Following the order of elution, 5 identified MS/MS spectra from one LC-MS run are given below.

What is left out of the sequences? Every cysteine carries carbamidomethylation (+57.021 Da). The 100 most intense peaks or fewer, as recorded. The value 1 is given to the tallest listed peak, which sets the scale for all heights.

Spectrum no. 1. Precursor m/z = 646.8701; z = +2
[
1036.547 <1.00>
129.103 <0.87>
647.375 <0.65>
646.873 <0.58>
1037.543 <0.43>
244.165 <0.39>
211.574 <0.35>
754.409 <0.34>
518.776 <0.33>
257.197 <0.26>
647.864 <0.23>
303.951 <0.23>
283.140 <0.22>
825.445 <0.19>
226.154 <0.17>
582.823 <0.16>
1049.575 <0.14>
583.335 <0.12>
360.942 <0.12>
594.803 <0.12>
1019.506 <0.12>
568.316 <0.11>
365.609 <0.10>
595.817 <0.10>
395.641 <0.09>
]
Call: KKPNAPSGPATPK
Match probability: 90%
Modified residues: none | Monoisotopic mass: 1291.7248 Da | Mass error: +0.6 ppm | Matched intensity: 77%
Explained peaks: 129.103: y1-H2O, 226.154: y2-H2O, 244.165: y2, 257.197: b2, 283.140: int(PNA), 518.776: y11 2+, 582.823: y12 2+, 646.873: prec 2+, 647.375: prec 2+ 13C, 754.409: y8, 825.445: y9, 1036.547: y11, 1037.543: y11 13C, 1049.575: b11

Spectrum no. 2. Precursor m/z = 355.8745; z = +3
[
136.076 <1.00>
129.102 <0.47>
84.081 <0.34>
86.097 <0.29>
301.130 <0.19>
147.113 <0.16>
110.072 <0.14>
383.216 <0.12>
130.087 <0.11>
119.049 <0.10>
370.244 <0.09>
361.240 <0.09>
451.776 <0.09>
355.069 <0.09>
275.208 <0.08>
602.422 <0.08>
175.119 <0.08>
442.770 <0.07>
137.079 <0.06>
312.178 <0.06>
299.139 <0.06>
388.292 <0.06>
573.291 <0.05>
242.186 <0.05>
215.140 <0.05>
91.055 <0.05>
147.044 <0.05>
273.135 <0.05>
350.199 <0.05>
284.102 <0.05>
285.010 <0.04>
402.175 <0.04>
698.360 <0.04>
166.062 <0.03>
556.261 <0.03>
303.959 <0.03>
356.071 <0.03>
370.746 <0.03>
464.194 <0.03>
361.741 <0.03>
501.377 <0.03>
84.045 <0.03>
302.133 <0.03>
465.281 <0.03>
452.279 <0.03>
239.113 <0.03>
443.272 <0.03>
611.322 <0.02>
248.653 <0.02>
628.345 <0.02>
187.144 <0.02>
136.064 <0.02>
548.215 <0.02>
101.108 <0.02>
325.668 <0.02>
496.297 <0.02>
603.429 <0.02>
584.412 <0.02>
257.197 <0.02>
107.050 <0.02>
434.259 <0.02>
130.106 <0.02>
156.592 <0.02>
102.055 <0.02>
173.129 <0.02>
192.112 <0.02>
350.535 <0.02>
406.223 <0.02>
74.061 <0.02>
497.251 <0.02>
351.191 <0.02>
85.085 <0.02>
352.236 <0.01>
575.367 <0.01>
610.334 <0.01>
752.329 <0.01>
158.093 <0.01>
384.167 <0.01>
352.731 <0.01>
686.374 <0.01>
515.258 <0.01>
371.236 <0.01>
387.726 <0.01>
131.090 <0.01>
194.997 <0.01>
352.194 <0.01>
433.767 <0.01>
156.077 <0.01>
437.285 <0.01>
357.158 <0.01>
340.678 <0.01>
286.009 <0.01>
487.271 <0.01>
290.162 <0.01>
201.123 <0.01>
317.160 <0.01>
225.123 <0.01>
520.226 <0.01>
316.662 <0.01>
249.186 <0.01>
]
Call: YYHTLIKK
Match probability: 99%
Modified residues: none | Monoisotopic mass: 1064.6019 Da | Mass error: -0.2 ppm | Matched intensity: 73%
Explained peaks: 74.061: y1 2+, 84.081: K-NH3 immonium, 85.085: K-NH3 immonium 13C, 86.097: L/I immonium, 101.108: K immonium, 110.072: H immonium, 129.102: y1-H2O, 130.087: y1-NH3, 130.106: y1-H2O 13C, 131.090: y1-NH3 13C, 136.076: Y immonium, 137.079: Y immonium 13C, 147.113: y1, 187.144: int(TL-CO), 215.140: int(TL), 239.113: int(HT), 242.186: int(IK), 257.197: y2-H2O, 273.135: int(YH-CO), 275.208: y2, 299.139: a2, 301.130: int(YH), 302.133: int(YH) 13C, 350.199: prec-NH3 3+, 350.535: prec-NH3 3+ 13C, 361.240: y6-H2O 2+, 361.741: y6-H2O 2+ 13C, 370.244: y6 2+, 370.746: y6 2+ 13C, 384.167: int(YHT-H2O), 388.292: y3, 402.175: int(YHT), 442.770: y7-H2O 2+, 443.272: y7-H2O 2+ 13C, 451.776: y7 2+, 452.279: y7 2+ 13C, 464.194: b3, 465.281: int(HTLI), 501.377: y4, 515.258: int(YHTL), 584.412: y5-H2O, 602.422: y5, 603.429: y5 13C
Probable co-eluting peptide: KELSDIAHR [z=3] - 175.119: y1, 312.178: y2, 383.216: y3, 496.297: y4, 573.291: b5, 611.322: y5, 686.374: b6, 698.360: y6

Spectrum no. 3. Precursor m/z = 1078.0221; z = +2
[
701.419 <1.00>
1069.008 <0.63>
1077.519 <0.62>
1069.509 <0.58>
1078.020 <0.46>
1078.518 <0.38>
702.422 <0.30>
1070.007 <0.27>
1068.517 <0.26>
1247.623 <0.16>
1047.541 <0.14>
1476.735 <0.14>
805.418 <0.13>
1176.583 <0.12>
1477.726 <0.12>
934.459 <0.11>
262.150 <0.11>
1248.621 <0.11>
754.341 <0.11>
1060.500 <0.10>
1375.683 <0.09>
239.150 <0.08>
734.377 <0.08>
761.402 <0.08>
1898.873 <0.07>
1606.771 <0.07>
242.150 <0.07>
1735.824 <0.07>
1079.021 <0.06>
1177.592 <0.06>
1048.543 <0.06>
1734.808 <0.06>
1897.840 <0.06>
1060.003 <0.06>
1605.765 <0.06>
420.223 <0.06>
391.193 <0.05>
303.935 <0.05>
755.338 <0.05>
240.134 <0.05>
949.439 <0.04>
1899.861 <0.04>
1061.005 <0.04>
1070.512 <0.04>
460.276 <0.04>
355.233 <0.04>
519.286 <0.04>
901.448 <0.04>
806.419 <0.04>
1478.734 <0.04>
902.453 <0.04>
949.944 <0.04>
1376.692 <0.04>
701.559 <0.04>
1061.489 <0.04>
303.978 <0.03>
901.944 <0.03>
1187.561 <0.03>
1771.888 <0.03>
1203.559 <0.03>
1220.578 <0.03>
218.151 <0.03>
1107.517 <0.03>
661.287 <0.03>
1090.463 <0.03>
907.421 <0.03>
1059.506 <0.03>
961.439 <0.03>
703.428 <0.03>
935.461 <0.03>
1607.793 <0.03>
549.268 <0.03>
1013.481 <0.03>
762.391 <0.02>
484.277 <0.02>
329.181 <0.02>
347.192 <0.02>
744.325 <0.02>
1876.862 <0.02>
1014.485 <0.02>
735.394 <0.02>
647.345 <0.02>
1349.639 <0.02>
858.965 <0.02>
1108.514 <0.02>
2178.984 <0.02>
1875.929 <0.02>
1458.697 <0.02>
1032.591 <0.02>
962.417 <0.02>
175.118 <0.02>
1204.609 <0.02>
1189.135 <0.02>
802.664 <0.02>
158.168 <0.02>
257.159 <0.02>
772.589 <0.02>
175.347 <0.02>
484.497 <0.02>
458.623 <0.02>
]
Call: QKYEETQAELEASQKESR isolated at M+1
Match probability: 90%
Modified residues: none | Monoisotopic mass: 2153.0237 Da | Matched intensity: 67%
Explained peaks: 175.118: y1, 239.150: b2-H2O, 240.134: b2-NH3, 257.159: b2, 262.150: y2, 391.193: y3, 420.223: b3, 519.286: y4, 549.268: b4, 647.345: y5, 661.287: b5-NH3, 734.377: y6, 754.341: b13 2+, 805.418: y7, 806.419: y7 13C, 907.421: b7, 934.459: y8, 935.461: y8 13C, 949.439: y16 2+, 949.944: y16 2+ 13C, 961.439: b8-NH3, 1013.481: y17 2+, 1047.541: y9, 1048.543: y9 13C, 1068.517: prec-H2O 2+, 1069.008: prec-NH3 2+, 1069.509: prec-NH3 2+ 13C, 1070.007: prec-NH3 2+ 13C2, 1070.512: prec-NH3 2+ 13C3, 1077.519: prec 2+, 1078.020: prec 2+ 13C, 1078.518: prec 2+ 13C2, 1079.021: prec 2+ 13C3, 1090.463: b9-NH3, 1176.583: y10, 1177.592: y10 13C, 1203.559: b10-NH3, 1220.578: b10, 1247.623: y11, 1248.621: y11 13C, 1349.639: b11, 1375.683: y12, 1376.692: y12 13C, 1458.697: y13-H2O, 1476.735: y13, 1477.726: y13 13C, 1478.734: y13 13C2, 1605.765: y14, 1606.771: y14 13C, 1734.808: y15, 1735.824: y15 13C

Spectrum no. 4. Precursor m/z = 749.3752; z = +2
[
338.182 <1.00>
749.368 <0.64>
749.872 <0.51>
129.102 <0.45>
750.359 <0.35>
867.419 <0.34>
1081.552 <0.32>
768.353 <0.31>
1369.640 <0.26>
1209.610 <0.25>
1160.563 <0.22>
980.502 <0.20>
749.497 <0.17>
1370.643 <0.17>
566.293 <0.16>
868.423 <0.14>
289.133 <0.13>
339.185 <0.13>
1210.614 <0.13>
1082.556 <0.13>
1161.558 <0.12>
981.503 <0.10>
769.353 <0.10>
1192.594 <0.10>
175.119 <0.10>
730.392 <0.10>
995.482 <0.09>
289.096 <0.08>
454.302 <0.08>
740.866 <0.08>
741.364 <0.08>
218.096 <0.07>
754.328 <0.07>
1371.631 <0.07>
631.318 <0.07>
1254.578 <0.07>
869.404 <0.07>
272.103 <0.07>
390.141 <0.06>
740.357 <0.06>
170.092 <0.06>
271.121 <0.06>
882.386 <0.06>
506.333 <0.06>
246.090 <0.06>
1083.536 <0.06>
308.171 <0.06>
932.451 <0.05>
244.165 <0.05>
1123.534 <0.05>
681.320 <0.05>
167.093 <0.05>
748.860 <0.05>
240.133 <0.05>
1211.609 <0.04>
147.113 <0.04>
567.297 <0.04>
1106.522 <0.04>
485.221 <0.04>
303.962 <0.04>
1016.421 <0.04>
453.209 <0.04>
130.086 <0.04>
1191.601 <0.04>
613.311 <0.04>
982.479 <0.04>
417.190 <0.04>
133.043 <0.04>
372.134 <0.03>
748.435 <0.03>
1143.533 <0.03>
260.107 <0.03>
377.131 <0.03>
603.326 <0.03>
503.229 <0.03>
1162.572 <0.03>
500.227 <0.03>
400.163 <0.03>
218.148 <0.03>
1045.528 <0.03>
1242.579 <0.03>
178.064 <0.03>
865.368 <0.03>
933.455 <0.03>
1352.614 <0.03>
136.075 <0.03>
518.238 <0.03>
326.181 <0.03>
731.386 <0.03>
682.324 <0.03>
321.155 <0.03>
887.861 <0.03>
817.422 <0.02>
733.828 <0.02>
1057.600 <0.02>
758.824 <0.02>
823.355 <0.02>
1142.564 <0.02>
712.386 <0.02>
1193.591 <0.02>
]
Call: KCQTLVSDIDYR
Match probability: 99%
Modified residues: only the fixed ones | Monoisotopic mass: 1496.7293 Da | Mass error: +4.3 ppm | Matched intensity: 70%
Explained peaks: 133.043: C(cam) immonium, 136.075: Y immonium, 175.119: y1, 271.121: b2-H2O, 272.103: b2-NH3, 289.096: int(CQ), 289.133: b2, 321.155: y2-NH3, 338.182: y2, 339.185: y2 13C, 372.134: int(CQT-H2O), 390.141: int(CQT), 400.163: b3-NH3, 417.190: b3, 453.209: y3, 500.227: b4-H2O, 503.229: int(CQTL), 518.238: b4, 566.293: y4, 567.297: y4 13C, 603.326: a5, 613.311: b5-H2O, 631.318: b5, 681.320: y5, 682.324: y5 13C, 712.386: b6-H2O, 730.392: b6, 749.368: prec 2+, 749.872: prec 2+ 13C, 768.353: y6, 769.353: y6 13C, 817.422: b7, 867.419: y7, 868.423: y7 13C, 932.451: b8, 933.455: b8 13C, 980.502: y8, 981.503: y8 13C, 1045.528: b9, 1081.552: y9, 1082.556: y9 13C, 1143.533: b10-NH3, 1160.563: b10, 1161.558: b10 13C, 1162.572: b10 13C2, 1191.601: y10-H2O, 1192.594: y10-NH3, 1193.591: y10-NH3 13C, 1209.610: y10, 1210.614: y10 13C, 1211.609: y10 13C2, 1352.614: y11-NH3, 1369.640: y11, 1370.643: y11 13C

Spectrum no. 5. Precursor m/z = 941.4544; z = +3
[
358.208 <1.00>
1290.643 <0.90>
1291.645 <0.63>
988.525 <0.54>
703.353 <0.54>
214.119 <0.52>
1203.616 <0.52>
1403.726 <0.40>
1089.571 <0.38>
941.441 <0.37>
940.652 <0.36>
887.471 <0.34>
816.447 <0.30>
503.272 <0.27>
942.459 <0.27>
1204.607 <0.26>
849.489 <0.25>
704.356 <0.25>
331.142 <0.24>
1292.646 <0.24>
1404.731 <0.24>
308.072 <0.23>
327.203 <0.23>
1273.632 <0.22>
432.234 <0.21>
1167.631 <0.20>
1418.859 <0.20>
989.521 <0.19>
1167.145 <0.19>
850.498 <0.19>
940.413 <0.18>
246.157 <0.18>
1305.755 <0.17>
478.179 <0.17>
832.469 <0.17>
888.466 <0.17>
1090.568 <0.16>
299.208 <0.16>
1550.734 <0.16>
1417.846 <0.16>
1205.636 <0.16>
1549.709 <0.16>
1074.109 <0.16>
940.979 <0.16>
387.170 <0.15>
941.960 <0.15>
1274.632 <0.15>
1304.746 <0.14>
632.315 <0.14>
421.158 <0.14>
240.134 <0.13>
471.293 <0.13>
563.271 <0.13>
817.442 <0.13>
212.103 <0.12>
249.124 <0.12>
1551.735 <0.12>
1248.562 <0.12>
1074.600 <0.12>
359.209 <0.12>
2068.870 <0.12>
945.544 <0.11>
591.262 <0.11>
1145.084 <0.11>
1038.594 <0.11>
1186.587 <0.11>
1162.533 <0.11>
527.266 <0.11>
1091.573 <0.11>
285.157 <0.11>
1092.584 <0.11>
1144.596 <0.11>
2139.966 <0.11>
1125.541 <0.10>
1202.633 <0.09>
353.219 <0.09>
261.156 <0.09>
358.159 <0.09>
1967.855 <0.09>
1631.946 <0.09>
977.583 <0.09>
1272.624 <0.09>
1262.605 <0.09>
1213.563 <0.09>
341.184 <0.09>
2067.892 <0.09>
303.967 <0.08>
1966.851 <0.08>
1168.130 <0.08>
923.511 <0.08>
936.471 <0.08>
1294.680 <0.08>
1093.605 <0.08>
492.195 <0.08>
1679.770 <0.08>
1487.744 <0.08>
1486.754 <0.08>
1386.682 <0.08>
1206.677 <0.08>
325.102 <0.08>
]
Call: AAALATGCTVDIESEAHDYYNVIPNK
Match probability: 90%
Modified residues: only the fixed ones | Monoisotopic mass: 2821.3229 Da | Mass error: +6.5 ppm | Matched intensity: 21%
Explained peaks: 214.119: b3, 261.156: y2, 299.208: a4, 327.203: b4, 341.184: y3-NH3, 358.159: int(DIE), 358.208: y3, 359.209: y3 13C, 471.293: y4, 563.271: y9 2+, 941.441: prec 3+, 1125.541: y9, 1162.533: y20 2+, 1248.562: y22 2+, 1262.605: y10, 1273.632: b13, 1274.632: b13 13C, 1549.709: y13, 1679.770: b17-H2O

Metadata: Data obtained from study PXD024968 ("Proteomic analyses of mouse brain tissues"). Organism(s): Mus musculus. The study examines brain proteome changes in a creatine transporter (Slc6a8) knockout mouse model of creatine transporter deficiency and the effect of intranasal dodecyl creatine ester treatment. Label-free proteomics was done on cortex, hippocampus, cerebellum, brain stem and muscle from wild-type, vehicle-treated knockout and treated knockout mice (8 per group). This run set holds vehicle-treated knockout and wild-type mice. Tissue proteins run briefly into an SDS-PAGE gel, single band excised, trypsin digested; label-free shotgun LC-MS/MS on a Q Exactive HF; Mascot search against mouse SwissProt. Digest: trypsin. The mass spectrometer used was Q Exactive HF, with HCD as the fragmentation method.